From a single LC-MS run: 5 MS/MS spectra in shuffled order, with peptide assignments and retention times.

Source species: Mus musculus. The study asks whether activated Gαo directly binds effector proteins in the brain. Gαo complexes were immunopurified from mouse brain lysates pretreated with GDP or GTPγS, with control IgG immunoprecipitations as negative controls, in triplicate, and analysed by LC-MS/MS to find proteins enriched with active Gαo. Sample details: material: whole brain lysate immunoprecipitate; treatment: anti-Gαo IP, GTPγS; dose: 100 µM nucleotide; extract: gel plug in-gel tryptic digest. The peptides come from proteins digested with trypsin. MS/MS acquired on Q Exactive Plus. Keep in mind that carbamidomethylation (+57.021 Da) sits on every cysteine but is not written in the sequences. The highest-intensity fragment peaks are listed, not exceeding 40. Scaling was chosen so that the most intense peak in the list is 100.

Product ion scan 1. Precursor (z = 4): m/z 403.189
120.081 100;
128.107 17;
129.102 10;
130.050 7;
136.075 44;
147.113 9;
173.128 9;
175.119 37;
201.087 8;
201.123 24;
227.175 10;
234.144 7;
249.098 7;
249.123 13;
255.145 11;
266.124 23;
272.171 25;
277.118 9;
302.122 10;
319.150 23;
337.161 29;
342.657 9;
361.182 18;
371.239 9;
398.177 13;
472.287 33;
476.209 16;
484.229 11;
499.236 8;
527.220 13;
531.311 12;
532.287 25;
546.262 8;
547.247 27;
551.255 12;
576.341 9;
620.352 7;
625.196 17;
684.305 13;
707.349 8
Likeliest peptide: HQAFEAELHAN[+0.9840]ADR
Certainty: firm
Fragment matches: y1 (175.119); y3 (361.182); y4 (476.209); y5 (547.247); y9^2 (499.236); b2 (266.124); b3 (337.161); b4 (484.229); b6 (684.305); b6^2 (342.657); b2-17 (249.098); b3-18 (319.150); b7-18^2 (398.177); int. EA (201.087); int. FE-28 (249.123); int. FE (277.118); imm(F) (120.081)
RT (min): 55.2

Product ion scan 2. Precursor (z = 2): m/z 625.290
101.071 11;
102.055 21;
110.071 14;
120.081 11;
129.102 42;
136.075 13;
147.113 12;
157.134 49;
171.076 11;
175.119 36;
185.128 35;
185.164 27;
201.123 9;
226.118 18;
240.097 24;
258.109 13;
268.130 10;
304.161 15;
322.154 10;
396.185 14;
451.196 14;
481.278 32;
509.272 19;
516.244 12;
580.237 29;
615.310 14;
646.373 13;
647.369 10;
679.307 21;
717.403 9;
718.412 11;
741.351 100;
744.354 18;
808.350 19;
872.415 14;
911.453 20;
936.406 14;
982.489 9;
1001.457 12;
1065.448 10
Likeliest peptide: ALEQQ[+0.9840]VEEM[+15.9949]R
Certainty: firm
Fragment matches: y1 (175.119); y2 (322.154); y3 (451.196); y4 (580.237); y5 (679.307); y6 (808.350); y7 (936.406); y8 (1065.448); b2 (185.128); y4-64 (516.244); y5-64 (615.310); y6-64 (744.354); y7-64 (872.415); y8-64 (1001.457); a2 (157.134); imm(Q) (101.071); imm(E) (102.055)
RT (min): 52.2

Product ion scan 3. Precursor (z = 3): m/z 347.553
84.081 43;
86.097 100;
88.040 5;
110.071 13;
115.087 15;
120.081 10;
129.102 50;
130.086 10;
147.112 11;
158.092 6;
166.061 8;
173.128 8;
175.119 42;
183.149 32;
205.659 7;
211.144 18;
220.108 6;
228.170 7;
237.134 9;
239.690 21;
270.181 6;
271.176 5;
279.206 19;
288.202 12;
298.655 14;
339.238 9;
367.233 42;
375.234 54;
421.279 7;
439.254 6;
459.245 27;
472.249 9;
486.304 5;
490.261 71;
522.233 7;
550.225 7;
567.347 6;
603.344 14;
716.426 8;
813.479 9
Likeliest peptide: VKPLLN[+0.9840]SIR
Certainty: firm
Fragment matches: y1 (175.119); y2 (288.202); y3 (375.234); y4 (490.261); y5 (603.344); y6 (716.426); y7 (813.479); b2 (228.170); y1-17 (158.092); y2-17 (271.176); y4-18 (472.249); b2-17 (211.144); b4-17 (421.279); int. KPL (339.238); int. PLLN[+0.9840] (439.254); imm(K-17) (84.081); imm(L/I) (86.097)
RT (min): 75.3

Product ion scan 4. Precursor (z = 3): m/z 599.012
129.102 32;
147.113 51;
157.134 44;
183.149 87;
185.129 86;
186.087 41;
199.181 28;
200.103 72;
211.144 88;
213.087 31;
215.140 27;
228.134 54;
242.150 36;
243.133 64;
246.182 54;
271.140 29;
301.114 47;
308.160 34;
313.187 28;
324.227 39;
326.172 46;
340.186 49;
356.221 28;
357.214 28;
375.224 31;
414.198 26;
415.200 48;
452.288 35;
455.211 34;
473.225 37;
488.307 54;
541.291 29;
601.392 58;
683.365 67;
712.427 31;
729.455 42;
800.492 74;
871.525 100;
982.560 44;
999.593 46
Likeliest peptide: ETLEPLIQAAQLLQ[+0.9840]VK
Certainty: firm
Fragment matches: y1 (147.113); y2 (246.182); y3 (375.224); y4 (488.307); y5 (601.392); y6 (729.455); y7 (800.492); y8 (871.525); y9 (999.593); b4 (473.225); b6 (683.365); y1-18 (129.102); y3-18 (357.214); y6-17 (712.427); y9-17 (982.560); b2-18 (213.087); b3-18 (326.172); b4-18 (455.211); int. PL-28 (183.149); int. QA (200.103); int. PL (211.144); int. TL (215.140); int. IQ (242.150); int. LE (243.133); int. QAA (271.140); int. IQA (313.187); int. PLI (324.227); int. LEP (340.186); int. LLQ[+0.9840] (356.221); int. PLIQ (452.288)
RT (min): 163.7

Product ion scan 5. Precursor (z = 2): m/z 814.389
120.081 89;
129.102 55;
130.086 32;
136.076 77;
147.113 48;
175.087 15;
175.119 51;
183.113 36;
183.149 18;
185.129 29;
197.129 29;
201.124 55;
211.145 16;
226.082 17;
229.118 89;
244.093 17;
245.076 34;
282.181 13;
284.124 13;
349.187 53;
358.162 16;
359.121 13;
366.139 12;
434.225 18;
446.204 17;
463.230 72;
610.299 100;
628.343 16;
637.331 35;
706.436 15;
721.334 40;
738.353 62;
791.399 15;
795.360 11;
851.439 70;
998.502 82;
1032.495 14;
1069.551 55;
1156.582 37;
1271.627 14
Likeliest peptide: LDENSAFLQFNW[+15.9949]K
Certainty: good
Fragment matches: y1 (147.113); y2 (349.187); y3 (463.230); y4 (610.299); y5 (738.353); y6 (851.439); y7 (998.502); y8 (1069.551); y9 (1156.582); b2 (229.118); b3 (358.162); y1-18 (129.102); y1-17 (130.086); y3-17 (446.204); y5-17 (721.334); a2 (201.124); int. EN-18 (226.082); int. EN (244.093); int. DE (245.076); int. DEN (359.121); imm(F) (120.081)
RT (min): 132.8